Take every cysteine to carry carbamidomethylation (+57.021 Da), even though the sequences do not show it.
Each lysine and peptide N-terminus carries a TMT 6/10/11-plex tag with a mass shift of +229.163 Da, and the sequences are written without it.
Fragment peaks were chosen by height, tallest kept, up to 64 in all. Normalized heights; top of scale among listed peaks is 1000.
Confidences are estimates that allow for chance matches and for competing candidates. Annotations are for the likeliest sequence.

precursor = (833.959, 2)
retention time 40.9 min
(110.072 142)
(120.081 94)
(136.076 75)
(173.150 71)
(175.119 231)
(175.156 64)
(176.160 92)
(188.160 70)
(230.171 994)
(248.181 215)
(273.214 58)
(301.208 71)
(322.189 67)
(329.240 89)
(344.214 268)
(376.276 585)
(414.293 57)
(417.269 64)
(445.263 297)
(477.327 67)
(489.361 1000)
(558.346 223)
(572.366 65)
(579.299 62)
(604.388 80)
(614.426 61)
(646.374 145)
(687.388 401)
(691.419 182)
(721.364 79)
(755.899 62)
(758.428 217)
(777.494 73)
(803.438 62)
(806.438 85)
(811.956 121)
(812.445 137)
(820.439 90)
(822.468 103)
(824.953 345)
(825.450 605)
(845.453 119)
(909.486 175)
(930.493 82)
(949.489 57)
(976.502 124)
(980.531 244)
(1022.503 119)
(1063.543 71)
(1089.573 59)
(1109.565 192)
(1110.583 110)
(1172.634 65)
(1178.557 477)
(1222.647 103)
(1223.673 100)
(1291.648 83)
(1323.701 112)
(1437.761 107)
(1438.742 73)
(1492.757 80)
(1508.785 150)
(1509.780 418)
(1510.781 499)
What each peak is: 489.361: y2, 230.171: whole tag, 825.450: p-NH3²⁺, 376.276: y1, 1178.557: b9, 687.388: b4, 824.953: p-H2O²⁺, 445.263: b2, 344.214: b1, 980.531: y7, 558.346: b3, 758.428: b5, 1109.565: y8, 691.419: y4, 909.486: y6, 976.502: b7, 845.453: b6, 1323.701: y10, 822.468: y5, 1222.647: y9, 1291.648: b10, 604.388: y3, 1063.543: b8, 417.269: a2
Call: NTLEASMSDLK
Confidence in the match: 0.99
Molecular formula: C65[13C]8H125N15[15N]2O24S | Calculated mass: 1665.9013 Da | Share of listed intensity explained: 61% | Source protein: Scaffold attachment factor B2 (Safb2, A0A8I6AJV7) | Location: 184-194 | Neutral mass: 1665.903 Da

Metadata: Taxon: Rattus norvegicus. The sample: material: adenohypophysis; multiplexed conditions: negative control and GnRH (gonadorelin) treated. Digestion enzyme: trypsin. Spectra from Q Exactive HF, fragmentation method HCD.